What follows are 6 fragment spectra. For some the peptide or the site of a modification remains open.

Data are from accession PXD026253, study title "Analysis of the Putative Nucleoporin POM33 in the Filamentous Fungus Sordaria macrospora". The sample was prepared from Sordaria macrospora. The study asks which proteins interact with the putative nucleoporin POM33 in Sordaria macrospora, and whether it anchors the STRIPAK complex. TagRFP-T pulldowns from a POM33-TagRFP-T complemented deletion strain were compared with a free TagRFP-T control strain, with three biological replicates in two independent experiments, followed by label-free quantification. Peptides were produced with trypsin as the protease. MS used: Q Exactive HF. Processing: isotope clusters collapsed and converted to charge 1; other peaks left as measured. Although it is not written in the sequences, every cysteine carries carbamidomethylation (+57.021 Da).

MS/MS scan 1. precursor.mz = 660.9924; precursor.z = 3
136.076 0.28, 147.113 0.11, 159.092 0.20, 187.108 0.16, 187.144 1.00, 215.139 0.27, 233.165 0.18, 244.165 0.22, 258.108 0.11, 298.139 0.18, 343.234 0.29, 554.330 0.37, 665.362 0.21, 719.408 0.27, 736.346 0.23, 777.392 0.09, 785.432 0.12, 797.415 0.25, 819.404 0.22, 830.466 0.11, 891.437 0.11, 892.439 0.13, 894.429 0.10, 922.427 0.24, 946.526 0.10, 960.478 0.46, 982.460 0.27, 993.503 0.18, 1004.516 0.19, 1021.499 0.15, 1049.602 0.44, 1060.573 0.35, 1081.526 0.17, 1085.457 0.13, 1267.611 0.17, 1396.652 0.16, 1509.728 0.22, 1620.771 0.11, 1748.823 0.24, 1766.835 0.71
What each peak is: [(147.113, "y1"), (343.234, "y3"), (554.330, "y5"), (797.415, "y7"), (960.478, "y8"), (1396.652, "y11"), (1509.728, "y12"), (819.404, "y13(2+)"), (1766.835, "y14"), (215.139, "b2"), (736.346, "b6"), (922.427, "b7"), (1021.499, "b8"), (665.362, "y6-17"), (1620.771, "y13-17"), (1748.823, "y14-18"), (187.144, "a2"), (894.429, "a7"), (993.503, "a8"), (258.108, "internal-EQ"), (136.076, "Imm-Y"), (159.092, "Imm-W")]
Proposed peptide: TLEQLEWVYDQPNPVK + a sodium ion in place of a proton (+21.982 Da) (site open)
Confidence in the match: 90%
Species: Sordaria macrospora

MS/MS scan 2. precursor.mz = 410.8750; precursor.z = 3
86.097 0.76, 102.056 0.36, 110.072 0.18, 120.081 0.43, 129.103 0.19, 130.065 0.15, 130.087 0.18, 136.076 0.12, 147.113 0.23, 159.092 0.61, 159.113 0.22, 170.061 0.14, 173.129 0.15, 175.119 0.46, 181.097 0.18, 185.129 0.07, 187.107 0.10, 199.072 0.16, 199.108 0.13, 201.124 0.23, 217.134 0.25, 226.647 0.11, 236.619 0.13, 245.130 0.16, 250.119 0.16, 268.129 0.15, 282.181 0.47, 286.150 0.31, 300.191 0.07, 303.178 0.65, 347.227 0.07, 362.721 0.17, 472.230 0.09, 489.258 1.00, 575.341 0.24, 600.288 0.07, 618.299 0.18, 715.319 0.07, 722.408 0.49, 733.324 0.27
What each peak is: [(175.119, "y1"), (303.178, "y2"), (489.258, "y3"), (245.130, "y3(2+)"), (618.299, "y4"), (733.324, "y5"), (201.124, "b2"), (300.191, "b3"), (286.150, "y2-17"), (472.230, "y3-17"), (236.619, "y3-17(2+)"), (600.288, "y4-18"), (715.319, "y5-18"), (282.181, "b3-18"), (173.129, "a2"), (159.113, "internal-SV-28"), (181.097, "internal-PT-18"), (187.107, "internal-SV"), (199.108, "internal-PT"), (86.097, "Imm-L/I"), (102.056, "Imm-E"), (159.092, "Imm-W")]
Proposed peptide: LSVPTS(fo)EWQR
Confidence in the match: 90%
Formula: C54H83N15O18; Explained intensity: 66%

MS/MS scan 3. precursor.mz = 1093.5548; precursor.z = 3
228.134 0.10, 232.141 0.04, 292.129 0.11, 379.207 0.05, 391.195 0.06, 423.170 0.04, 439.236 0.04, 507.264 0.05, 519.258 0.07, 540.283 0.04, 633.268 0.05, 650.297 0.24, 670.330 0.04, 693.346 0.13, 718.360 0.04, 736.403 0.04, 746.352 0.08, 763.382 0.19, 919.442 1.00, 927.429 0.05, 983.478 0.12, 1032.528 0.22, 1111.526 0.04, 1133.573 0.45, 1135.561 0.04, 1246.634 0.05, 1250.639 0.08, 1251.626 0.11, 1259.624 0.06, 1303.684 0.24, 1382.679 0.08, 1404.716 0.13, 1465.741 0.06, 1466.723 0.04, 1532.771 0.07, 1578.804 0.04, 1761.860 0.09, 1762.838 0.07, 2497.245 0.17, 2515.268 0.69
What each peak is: [(232.141, "y2"), (379.207, "y3"), (507.264, "y4"), (693.346, "y5"), (919.442, "y7"), (1032.528, "y8"), (1133.573, "y9"), (1303.684, "y11"), (1404.716, "y12"), (1532.771, "y13"), (1761.860, "y15"), (2515.268, "y22"), (228.134, "b2"), (391.195, "b3"), (519.258, "b4"), (650.297, "b5"), (763.382, "b6"), (2497.245, "y22-18"), (633.268, "b5-17"), (746.352, "b6-17"), (292.129, "internal-YQ"), (423.170, "internal-YQM"), (439.236, "internal-MLPP"), (540.283, "internal-PPLMT")]
Proposed peptide: NIYQMLPPLMTTINDQTGITLPEWQFGR isolated at M+1
Confidence in the match: 99%
Formula: C148H229N37O43S2; Explained intensity: 82%; Species: Sordaria macrospora

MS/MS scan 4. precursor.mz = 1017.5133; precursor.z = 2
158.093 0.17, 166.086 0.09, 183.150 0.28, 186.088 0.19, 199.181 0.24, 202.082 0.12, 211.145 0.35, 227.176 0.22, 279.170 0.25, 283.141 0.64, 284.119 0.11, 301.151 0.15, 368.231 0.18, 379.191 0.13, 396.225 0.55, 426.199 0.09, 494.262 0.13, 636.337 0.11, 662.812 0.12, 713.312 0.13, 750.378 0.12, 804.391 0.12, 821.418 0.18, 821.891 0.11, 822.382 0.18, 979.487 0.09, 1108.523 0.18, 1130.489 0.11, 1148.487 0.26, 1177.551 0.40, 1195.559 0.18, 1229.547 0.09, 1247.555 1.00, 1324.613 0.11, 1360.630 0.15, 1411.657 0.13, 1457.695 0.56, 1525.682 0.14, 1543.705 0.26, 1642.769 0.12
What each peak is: [(166.086, "y1"), (279.170, "y2"), (186.088, "b2"), (283.141, "b3"), (396.225, "b4"), (750.378, "b8"), (821.418, "b9"), (979.487, "b11"), (1108.523, "b12"), (1195.559, "b13"), (1543.705, "b16"), (1642.769, "b17"), (804.391, "b9-17"), (1177.551, "b13-18"), (1324.613, "b14-18"), (1411.657, "b15-18"), (1525.682, "b16-18"), (158.093, "a2"), (368.231, "a4"), (183.150, "internal-PL-28"), (199.181, "internal-LL-28"), (202.082, "internal-SN"), (211.145, "internal-PL"), (227.176, "internal-LL"), (301.151, "internal-SNV"), (426.199, "internal-PADAA"), (494.262, "internal-PLPAD")]
Proposed peptide: NAPLPADAAGTESFSNVLLF
Confidence in the match: 99%
Formula: C92H140N22O30; Explained intensity: 65%; Species: Sordaria macrospora

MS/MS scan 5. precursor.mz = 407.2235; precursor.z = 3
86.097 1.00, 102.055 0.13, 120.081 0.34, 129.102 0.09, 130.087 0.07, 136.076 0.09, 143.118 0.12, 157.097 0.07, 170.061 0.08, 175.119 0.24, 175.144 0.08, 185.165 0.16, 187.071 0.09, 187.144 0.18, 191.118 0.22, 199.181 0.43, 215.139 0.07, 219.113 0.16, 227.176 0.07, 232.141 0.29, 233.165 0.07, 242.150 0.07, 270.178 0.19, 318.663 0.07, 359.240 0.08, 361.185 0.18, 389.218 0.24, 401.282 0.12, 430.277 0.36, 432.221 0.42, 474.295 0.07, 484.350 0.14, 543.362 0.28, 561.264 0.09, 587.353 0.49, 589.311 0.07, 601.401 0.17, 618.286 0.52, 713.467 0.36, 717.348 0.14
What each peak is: [(175.119, "y1"), (232.141, "y2"), (361.185, "y3"), (432.221, "y4"), (561.264, "y5"), (618.286, "y6"), (717.348, "y7"), (219.113, "b2"), (389.218, "b4"), (191.118, "a2"), (129.102, "internal-VG-28"), (157.097, "internal-VG"), (187.071, "internal-GE"), (86.097, "Imm-L/I"), (102.055, "Imm-E"), (120.081, "Imm-F")]
Proposed peptide: AFIGIVGEAEGR isolated at M+1
Confidence in the match: 99%
Formula: C54H87N15O17; Explained intensity: 52%; Species: Sordaria macrospora

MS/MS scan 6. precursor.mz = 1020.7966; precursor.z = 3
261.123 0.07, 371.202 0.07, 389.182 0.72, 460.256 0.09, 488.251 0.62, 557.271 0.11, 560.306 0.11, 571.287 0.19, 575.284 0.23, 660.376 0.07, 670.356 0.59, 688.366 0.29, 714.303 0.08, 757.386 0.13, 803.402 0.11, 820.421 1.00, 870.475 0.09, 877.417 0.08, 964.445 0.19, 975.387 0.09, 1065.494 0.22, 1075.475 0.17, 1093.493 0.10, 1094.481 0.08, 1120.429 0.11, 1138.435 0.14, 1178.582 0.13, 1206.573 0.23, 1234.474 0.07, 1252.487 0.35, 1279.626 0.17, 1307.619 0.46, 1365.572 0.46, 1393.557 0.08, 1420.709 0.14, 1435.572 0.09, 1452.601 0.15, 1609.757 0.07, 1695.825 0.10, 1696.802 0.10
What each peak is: [(371.202, "y3"), (877.417, "y7"), (964.445, "y8"), (1065.494, "y9"), (1178.582, "y10"), (1307.619, "y11"), (1420.709, "y12"), (1695.825, "y15"), (714.303, "b7"), (975.387, "b9"), (1138.435, "b10"), (1252.487, "b11"), (1365.572, "b12"), (1452.601, "b13"), (1120.429, "b10-18"), (1234.474, "b11-18"), (1435.572, "b13-17")]
Proposed peptide: TPQNSADCTYNLSSTLT(fo)LTSTQYNSHK
Confidence in the match: 45%
Alternatives: TPQNSADCTYNLSSTLTLT(fo)STQYNSHK, 25%; TPQNSADCTYNLSS(fo)TLTLTSTQYNSHK, 5%; other, 25%
Too few site-determining ions to place the modification firmly.